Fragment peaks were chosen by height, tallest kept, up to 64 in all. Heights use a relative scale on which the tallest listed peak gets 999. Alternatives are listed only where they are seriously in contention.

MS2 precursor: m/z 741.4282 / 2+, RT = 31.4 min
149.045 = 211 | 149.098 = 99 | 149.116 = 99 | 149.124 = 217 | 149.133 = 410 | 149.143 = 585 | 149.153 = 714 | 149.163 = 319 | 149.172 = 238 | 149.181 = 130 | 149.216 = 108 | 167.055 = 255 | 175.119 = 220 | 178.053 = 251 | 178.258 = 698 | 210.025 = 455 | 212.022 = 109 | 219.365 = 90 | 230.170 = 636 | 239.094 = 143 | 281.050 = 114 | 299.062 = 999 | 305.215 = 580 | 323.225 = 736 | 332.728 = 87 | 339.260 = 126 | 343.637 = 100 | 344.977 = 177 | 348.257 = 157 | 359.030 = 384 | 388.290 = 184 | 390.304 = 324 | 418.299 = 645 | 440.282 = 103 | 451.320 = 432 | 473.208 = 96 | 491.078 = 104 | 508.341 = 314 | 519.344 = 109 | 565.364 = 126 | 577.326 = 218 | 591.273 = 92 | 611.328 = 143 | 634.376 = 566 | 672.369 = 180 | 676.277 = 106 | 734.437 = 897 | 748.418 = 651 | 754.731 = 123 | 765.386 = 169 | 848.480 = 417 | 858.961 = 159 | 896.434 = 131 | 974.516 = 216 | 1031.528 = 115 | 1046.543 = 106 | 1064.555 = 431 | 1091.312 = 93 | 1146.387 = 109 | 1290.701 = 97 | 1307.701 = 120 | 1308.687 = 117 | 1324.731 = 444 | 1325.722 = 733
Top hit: [TMTpro]-ITDNPEGK[TMTpro], 98%
Mods: a TMTpro tag on the N-terminus and a TMTpro tag on K8
Molecular formula: C52[13C]14H110N12[15N]4O21
Calculated mass: 1480.8383 Da
Precursor mass error: +2.4 ppm
Bonds covered: 6 of 7
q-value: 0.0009
Protein's organism: Mus musculus
Neutral mass: 1480.842 Da
What each peak is: y4+ = 734.437, b4+ = 748.418, b1+ = 418.299, whole tag = 305.215, b3+ = 634.376, y1+ = 451.320, y7+ = 1064.555, y5+ = 848.480, a1+ = 390.304, y2+ = 508.341, b6+ = 974.516, b7+ = 1031.528, b2+ = 519.344, y7-H2O+ = 1046.543

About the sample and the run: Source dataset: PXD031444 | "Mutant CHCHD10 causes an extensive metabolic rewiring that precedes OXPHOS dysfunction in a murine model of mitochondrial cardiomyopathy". Species sampled: Mus musculus. The digest was prepared with trypsin. Data were collected with HCD fragmentation on Orbitrap Fusion Lumos.